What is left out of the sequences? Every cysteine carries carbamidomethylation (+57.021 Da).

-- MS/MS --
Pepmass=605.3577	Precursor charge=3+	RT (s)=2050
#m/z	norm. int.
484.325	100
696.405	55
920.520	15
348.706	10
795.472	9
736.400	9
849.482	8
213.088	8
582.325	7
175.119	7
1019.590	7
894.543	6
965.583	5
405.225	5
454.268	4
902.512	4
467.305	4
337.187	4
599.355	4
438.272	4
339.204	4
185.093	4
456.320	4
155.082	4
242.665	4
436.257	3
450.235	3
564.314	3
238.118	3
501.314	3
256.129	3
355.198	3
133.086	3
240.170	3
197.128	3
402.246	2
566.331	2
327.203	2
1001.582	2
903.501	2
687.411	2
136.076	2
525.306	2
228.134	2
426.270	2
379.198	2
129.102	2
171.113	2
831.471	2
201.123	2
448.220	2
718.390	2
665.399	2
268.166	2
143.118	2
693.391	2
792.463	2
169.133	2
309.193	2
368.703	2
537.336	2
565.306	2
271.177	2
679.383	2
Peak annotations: 143.118 [internal GI-28], 155.082 [b_2], 169.133 [internal VP-28], 171.113 [internal GI], 175.119 [y_1], 185.093 [internal PD-28], 197.128 [internal VP], 201.123 [internal TV], 213.088 [internal PD], 228.134 [a_3], 238.118 [b_3-18], 242.665 [y_4(2+)], 256.129 [b_3], 268.166 [internal PGI], 271.177 [y_2-17], 327.203 [a_4], 337.187 [b_4-18], 339.204 [internal PGIA], 348.706 [y_6(2+)], 355.198 [b_4], 426.270 [a_5], 436.257 [b_5-18], 438.272 [internal PGIAV], 454.268 [b_5], 484.325 [y_4], 525.306 [internal PTVVQ], 537.336 [internal PGIAVV], 564.314 [b_6-18], 582.325 [b_6], 599.355 [y_5], 679.383 [b_7], 696.405 [y_6], 718.390 [b_8-18], 736.400 [b_8], 795.472 [y_7], 831.471 [b_9-18], 849.482 [b_9], 894.543 [y_8], 902.512 [b_10-18], 903.501 [b_10-17], 920.520 [b_10], 965.583 [y_9], 1001.582 [b_11-18], 1019.590 [b_11]
Top hit: GPTVVQPGIAVVPDPVLR
ID confidence: high, 99%
Modifications: none | Formula: C83H140N22O23 | Mass error: +2.8 ppm | Cleavages seen: 14 of 17 | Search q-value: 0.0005 | Residues whose order the peaks leave open: G1-P2, P15-L17

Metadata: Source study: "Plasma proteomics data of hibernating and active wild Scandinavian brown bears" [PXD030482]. The sample analysed here came from Ursus arctos arctos. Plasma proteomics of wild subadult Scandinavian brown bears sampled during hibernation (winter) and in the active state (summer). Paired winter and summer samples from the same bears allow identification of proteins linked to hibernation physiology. Sample details: material: blood plasma (EDTA); extract: 50K MWCO filter permeate. Digestion was done with trypsin. Recorded with HCD fragmentation (instrument: Q Exactive HF).